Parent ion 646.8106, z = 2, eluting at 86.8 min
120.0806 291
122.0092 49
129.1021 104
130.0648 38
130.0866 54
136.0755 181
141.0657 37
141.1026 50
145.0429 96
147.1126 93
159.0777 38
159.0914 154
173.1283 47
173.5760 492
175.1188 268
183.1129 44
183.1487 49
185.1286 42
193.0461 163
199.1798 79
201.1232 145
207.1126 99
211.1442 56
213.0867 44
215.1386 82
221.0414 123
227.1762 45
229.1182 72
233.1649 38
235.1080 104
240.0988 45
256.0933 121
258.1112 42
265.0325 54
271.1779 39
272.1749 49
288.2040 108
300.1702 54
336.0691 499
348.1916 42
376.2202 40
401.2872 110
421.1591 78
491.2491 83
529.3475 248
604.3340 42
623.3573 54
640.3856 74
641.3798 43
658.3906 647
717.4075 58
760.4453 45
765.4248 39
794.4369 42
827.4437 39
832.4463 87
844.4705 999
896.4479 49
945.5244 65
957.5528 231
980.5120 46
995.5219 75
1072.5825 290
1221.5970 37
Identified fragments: 159.0914: W immonium, 175.1188: y1, 193.0461: a2, 199.1798: int IL-CO, 201.1232: int DL-CO, 221.0414: b2, 227.1762: int IL, 229.1182: int DL, 240.0988: int EQ-H2O, 258.1112: int EQ, 265.0325: int C(mmts)D, 271.1779: y2-NH3, 272.1749: int LW-CO, 288.2040: y2, 300.1702: int LW, 336.0691: b3, 401.2872: y3, 529.3475: y4, 640.3856: y5-H2O, 658.3906: y5, 827.4437: y6-NH3, 844.4705: y6, 957.5528: y7, 1072.5825: y8
Sequences that fit: {"AC(mmts)DLWEQILR": "very strong"}
Modifications: methylthio (MMTS) blocking on C2
Monoisotopic mass: 1291.6053 Da
Bond coverage: 8 of 9
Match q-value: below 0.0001
Protein: Tetratricopeptide repeat protein 38 (Ttc38, A3KMP2)
Taxon: Mus musculus
Stretches of unproven order: A1-C2

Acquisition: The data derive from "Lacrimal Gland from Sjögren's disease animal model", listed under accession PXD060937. Organism of origin: Mus musculus. Experimental condition: material: lacrimal gland; strain: NOR/LtJ (NOD-derived); health: Sjögren's disease model (dry eye); time: 38 weeks of age; extract: urea lysate, S-Trap tryptic digest. The peptides come from proteins digested with trypsin. Instrument = Orbitrap Fusion ETD; fragmentation = HCD.